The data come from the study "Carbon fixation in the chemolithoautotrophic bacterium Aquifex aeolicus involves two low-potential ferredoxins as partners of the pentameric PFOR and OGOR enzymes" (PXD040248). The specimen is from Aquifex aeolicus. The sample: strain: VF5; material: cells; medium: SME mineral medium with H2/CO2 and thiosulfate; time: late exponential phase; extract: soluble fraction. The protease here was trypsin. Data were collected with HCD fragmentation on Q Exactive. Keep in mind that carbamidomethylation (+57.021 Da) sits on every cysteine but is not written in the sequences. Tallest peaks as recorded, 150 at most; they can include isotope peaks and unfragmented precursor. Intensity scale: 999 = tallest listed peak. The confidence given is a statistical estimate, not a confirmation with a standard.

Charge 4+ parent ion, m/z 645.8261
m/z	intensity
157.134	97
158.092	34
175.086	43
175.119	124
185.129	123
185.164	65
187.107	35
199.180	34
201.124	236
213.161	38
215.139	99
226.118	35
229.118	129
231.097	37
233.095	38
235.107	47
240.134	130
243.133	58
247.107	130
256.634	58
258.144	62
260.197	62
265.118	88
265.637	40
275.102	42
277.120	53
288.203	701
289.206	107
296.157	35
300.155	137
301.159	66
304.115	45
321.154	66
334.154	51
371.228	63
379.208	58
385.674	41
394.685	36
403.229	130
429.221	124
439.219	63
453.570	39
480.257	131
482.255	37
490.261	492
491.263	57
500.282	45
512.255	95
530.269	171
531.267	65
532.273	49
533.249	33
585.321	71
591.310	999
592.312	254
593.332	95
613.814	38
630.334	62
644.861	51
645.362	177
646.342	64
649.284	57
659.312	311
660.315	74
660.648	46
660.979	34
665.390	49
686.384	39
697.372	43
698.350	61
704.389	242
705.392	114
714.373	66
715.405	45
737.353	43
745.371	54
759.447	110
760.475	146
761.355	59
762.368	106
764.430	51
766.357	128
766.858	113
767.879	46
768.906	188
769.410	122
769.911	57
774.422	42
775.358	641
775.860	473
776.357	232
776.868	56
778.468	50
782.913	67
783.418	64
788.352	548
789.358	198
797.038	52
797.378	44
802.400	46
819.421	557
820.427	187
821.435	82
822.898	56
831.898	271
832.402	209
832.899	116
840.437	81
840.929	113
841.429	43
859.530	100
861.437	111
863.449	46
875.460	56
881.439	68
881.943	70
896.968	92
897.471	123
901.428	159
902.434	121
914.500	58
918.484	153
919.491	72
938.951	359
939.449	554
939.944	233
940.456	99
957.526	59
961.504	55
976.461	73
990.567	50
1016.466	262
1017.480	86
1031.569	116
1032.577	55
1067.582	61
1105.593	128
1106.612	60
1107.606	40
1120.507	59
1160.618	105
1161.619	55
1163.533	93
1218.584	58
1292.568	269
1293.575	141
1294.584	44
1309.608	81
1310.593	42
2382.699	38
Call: RSGQTEEIDFEKEIVDITSDLR
Certainty: 0.99
Mods: none
Chemical formula: C109H178N30O42
Monoisotopic mass: 2579.2715 Da
Explained intensity: 71%
Species: Aquifex aeolicus
Measured neutral mass: 2579.275 Da
Fragment annotation: 158.092 y1-NH3, 175.119 y1, 185.164 internal IV-CO, 201.124 internal ID-CO, 213.161 internal IV, 215.139 internal IT, 229.118 internal ID, 231.097 internal TE, 240.134 internal EK-H2O, 243.133 internal EI, 256.634 b5-H2O++, 258.144 internal EK, 265.637 b5++, 277.120 internal FE, 288.203 y2, 289.206 y2 isotope, 296.157 y5++, 304.115 internal TSD, 321.154 b6-H2O++, 371.228 internal KEI, 385.674 b7-H2O++, 394.685 b7++, 403.229 y3, 429.221 b4, 490.261 y4, 491.263 y4 isotope, 512.255 b5-H2O, 530.269 b5, 531.267 b5 isotope, 591.310 y5, 592.312 y5 isotope, 659.312 b6, 660.315 b6 isotope, 686.384 y6-H2O, 704.389 y6, 705.392 y6 isotope, 766.357 b13-H2O++, 766.858 b13-H2O++ isotope, 775.358 b13++, 775.860 b13++ isotope, 776.357 b13++ 2nd isotope, 782.913 y13++, 783.418 y13++ isotope, 788.352 b7, 789.358 b7 isotope, 802.400 y7-NH3, 819.421 y7, 820.427 y7 isotope, 821.435 y7 2nd isotope, 822.898 b14-H2O++, 831.898 b14++, 832.402 b14++ isotope, 832.899 b14++ 2nd isotope, 840.437 y14++, 881.439 b15++, 881.943 b15++ isotope, 896.968 y15++, 897.471 y15++ isotope, 901.428 b8, 902.434 b8 isotope, 918.484 y8, 919.491 y8 isotope, 938.951 b16++, 939.449 b16++ isotope, 939.944 b16++ 2nd isotope, 961.504 y16++, 1016.466 b9, 1031.569 y9, 1032.577 y9 isotope, 1160.618 y10, 1161.619 y10 isotope, 1163.533 b10, 1292.568 b11, 1293.575 b11 isotope, 1294.584 b11 2nd isotope